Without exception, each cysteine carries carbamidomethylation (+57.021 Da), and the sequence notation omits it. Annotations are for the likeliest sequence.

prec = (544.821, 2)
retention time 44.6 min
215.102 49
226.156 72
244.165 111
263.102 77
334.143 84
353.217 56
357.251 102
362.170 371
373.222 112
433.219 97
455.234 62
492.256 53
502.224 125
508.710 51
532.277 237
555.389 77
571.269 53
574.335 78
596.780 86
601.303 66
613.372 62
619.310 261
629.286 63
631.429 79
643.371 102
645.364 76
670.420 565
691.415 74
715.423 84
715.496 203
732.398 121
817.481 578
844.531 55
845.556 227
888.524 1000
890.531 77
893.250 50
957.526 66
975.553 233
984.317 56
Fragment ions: 244.165 -> y2, 357.251 -> y3, 555.389 -> y5, 670.420 -> y6, 817.481 -> y7, 888.524 -> y8, 975.553 -> y9, 732.398 -> b7, 226.156 -> y2-H2O, 215.102 -> int DV, 263.102 -> int FD, 334.143 -> int AFD, 362.170 -> int FDV
Rank 1: LSAFDVVLPK (0.99)
PTMs: none | Chemical formula: C52H85N11O14 | Calculated mass: 1087.6277 Da | Taxon: Flavobacterium johnsoniae | Measured neutral mass: 1087.627 Da | Order not fixed by the main ion series: P9-K10

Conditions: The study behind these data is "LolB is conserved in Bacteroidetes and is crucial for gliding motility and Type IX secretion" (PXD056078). The sample material stems from Flavobacterium johnsoniae. The peptides come from proteins digested with trypsin. Note that the instrument was timsTOF Pro.